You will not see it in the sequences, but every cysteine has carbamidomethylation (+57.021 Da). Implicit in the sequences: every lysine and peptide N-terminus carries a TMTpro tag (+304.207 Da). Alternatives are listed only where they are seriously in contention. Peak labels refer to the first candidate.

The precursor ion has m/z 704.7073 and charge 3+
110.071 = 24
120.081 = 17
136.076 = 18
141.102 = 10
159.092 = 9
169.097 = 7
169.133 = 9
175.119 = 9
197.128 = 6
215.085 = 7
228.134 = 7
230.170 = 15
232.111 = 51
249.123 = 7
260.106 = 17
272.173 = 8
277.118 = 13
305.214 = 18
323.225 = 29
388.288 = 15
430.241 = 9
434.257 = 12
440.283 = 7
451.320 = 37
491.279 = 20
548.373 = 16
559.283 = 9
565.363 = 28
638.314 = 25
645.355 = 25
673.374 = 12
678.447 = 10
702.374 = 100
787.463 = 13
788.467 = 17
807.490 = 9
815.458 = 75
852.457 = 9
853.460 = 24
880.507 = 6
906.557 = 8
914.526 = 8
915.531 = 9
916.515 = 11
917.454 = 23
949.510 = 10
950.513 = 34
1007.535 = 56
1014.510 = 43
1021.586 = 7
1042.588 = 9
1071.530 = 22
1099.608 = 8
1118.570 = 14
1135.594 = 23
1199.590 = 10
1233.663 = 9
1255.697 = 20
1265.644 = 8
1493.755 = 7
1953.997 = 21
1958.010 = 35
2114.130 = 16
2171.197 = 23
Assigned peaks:
* 175.119 = y1 +R
* 272.173 = y2 +P
* 430.241 = y4 +AS
* 559.283 = y5 +E
* 434.257 = b1 +E
* 491.279 = b2 +G
* 645.355 = b4 +PG
* 702.374 = b5 +G
* 815.458 = b6 +I
* 914.526 = b7 +V
* 1042.588 = b8 +Q
* 1099.608 = b9 +G
* 852.457 = y8-CH4SO
* 949.510 = y9-CH4SO
* 1233.663 = y12-CH4SO
* 787.463 = a6
* 228.134 = internal GGI
* 305.214 = tag ion
* 915.531 = b7 isotope
Likeliest peptide: EGPGGIVQGPPM[Oxidation]LEASPR, 99%
Formula: C85[13C]7H151N23[15N]2O29S | Share of listed intensity explained: 31% | Bonds covered: 12 of 17 | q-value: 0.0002 | Protein: CDC42 effector protein (Rho GTPase binding) 4 (Predicted), isoform CRA_a (Cdc42ep4, A0A8I5Y758) | Location: 238-255 | Organism: Rattus norvegicus | Measured neutral mass: 2111.100 Da

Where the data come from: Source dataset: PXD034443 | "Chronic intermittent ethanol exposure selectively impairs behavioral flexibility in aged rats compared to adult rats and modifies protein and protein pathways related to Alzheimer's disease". Taxonomy: Rattus norvegicus. Conditions of this sample: material: hippocampus; time: young adult (8 weeks old at start); tmt mix: ethanol gavage and water gavage rats; fraction: 17. The digestion used trypsin. Acquisition instrument: Q Exactive HF.